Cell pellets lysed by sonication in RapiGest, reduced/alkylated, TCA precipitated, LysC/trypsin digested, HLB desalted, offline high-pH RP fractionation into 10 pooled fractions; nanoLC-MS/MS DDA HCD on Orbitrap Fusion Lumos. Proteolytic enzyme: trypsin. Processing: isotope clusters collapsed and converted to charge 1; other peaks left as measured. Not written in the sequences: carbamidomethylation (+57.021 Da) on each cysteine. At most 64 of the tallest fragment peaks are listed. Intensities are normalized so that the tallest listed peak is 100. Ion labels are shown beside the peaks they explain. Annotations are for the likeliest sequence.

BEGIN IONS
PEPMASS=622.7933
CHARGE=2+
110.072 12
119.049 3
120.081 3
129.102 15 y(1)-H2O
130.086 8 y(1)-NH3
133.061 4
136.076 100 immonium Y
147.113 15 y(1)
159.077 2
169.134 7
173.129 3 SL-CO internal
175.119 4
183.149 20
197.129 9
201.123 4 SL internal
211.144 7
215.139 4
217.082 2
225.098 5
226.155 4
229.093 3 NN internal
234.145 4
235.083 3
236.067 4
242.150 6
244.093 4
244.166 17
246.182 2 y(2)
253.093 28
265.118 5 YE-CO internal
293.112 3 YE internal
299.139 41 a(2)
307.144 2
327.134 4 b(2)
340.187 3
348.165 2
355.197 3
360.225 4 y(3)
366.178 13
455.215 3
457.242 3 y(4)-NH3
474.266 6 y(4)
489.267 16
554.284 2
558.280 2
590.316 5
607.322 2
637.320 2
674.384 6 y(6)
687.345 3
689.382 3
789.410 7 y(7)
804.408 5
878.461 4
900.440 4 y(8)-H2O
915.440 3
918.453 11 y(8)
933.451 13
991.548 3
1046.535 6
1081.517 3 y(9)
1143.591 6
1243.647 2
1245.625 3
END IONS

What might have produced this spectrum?
YYEDSLNNVK, probability 0.99

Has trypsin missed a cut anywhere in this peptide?
There are none.

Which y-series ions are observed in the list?
y1, y2, y3, y4, y6, y7, y8 and y9.

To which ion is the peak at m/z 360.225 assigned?
m/z: 360.225 | Ion: y(3) | Description: the last 3 residues (NVK), charge 1+